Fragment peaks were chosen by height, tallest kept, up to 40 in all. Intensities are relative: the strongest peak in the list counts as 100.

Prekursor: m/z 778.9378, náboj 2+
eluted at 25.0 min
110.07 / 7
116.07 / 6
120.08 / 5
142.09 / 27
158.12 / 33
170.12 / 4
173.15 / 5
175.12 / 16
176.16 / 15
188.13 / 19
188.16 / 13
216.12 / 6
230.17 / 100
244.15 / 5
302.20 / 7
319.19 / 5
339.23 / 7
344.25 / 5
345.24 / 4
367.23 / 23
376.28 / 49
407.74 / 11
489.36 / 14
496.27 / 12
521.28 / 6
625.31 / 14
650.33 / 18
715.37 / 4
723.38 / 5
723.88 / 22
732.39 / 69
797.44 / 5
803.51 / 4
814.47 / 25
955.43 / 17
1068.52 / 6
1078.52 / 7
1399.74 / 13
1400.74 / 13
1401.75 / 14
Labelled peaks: 376.28 is y1, 489.36 is y2, 803.51 is y5, 367.23 is b1, 496.27 is b2, 625.31 is b3, 955.43 is b6, 1068.52 is b7, 339.23 is a1, 110.07 is immonium H, 230.17 is intact tag
Rank 1: (tmt)-HEEESNILK(tmt)
Assignment confidence: 99%
Error: -0.1 ppm
Bond coverage: 7 of 8
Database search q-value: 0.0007
Protein: RB1-inducible coiled-coil protein 1 (Rb1cc1, Q9ESK9)
Protein's organism: Mus musculus
Precursor neutral mass: 1555.861 Da
Order not fixed by the main ion series: S5-N6

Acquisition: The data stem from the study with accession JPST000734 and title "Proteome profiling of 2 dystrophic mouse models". Organism(s): Mus musculus. Conditions of this sample: strain: C57BL/6 background; material: tibialis anterior muscle; health: mixed: healthy and Duchenne muscular dystrophy models; time: 16 weeks of age; multiplexed genotypes: wild type, mdx, mdx52 (3 mice each); fraction: IEF fraction 62. Cleaved with trypsin. Recorded with HCD fragmentation (instrument: Q Exactive).